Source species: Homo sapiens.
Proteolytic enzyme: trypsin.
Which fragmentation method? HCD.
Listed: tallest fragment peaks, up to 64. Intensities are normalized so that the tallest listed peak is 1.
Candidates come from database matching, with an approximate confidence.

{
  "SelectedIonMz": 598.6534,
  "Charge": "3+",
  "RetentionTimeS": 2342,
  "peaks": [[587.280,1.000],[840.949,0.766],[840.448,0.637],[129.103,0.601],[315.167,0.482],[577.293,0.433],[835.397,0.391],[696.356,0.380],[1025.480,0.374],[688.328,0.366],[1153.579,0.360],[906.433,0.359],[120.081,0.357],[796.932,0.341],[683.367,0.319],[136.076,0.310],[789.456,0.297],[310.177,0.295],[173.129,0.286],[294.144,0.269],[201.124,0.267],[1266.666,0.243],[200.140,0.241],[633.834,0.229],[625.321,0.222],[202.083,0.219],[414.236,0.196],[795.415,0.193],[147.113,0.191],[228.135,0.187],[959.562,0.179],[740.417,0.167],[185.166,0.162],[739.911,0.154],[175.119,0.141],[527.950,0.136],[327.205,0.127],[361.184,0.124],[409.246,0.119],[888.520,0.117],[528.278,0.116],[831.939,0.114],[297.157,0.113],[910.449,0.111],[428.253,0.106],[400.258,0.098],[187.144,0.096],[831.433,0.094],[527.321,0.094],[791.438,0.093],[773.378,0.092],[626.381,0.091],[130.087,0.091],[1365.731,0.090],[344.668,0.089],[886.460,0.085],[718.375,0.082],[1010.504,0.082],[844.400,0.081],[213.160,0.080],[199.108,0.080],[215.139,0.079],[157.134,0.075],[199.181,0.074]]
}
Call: ISNIVIKDDVASEVYK via the M+1 peak, probability 0.90
Mods: none
Calculated monoisotopic mass: 1791.9618 Da
Matched intensity: 64%
Protein match: GPI-anchor transamidase component PIGS (PIGS, Q96S52)
Organism: Homo sapiens
Precursor neutral mass: 1792.938 Da (M+1 peak)
Residues whose order the peaks leave open: D9-V10, S12-E13
Fragment matches: y1-H2O = 129.10; y1-NH3 = 130.09; imm Y = 136.08; y1 = 147.11; a2 = 173.13; int. IV-CO = 185.17; int. NI-CO = 200.14; b2 = 201.12; int. SN = 202.08; int. IV = 213.16; int. NI = 228.14; b3-H2O = 297.16; y2 = 310.18; b3 = 315.17; int. NIV = 327.21; a4 = 400.26; y3 = 409.25; int. SNIV = 414.24; b4 = 428.25; b5 = 527.32; y10(2+) = 577.29; y5 = 625.32; y11(2+) = 633.83; y12(2+) = 683.37; y6 = 696.36; y13(2+) = 739.91; y13(2+) 13C = 740.42; y14(2+) = 796.93; y15-NH3(2+) = 831.94; y15(2+) = 840.45; y15(2+) 13C = 840.95; y8 = 910.45; y9 = 1025.48; y10 = 1153.58; y11 = 1266.67; y12 = 1365.73